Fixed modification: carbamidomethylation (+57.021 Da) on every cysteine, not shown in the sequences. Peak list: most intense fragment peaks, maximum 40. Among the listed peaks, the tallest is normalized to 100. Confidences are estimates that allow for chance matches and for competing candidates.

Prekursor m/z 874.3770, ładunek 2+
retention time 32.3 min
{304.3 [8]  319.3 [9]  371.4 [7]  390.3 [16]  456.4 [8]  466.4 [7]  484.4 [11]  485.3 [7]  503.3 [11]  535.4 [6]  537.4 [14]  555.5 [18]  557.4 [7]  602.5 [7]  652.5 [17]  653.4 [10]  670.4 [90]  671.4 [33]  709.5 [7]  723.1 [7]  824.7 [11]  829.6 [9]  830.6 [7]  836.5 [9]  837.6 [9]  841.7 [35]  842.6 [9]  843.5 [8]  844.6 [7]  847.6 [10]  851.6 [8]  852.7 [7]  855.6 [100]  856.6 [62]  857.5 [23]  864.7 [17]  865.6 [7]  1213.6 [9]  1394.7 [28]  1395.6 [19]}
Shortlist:
- PGAQPSSGDDWDTSEAK (toss-up)
Neutral mass: 1746.739 Da
Peak assignments: y5 (535.4), y7 (836.5), b12 (1213.6), y13 (1394.7), y13 isotope (1395.6)

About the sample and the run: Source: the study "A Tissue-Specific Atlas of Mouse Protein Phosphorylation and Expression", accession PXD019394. The sample was sourced from Mus musculus. Conditions of this sample: run type: fraction series; material: brain; extract: whole proteome, in-gel tryptic digest; fraction: 2. The proteins underwent trypsin digestion. Measured on LTQ Orbitrap (CID). Fragment m/z values are accurate only to about 0.5.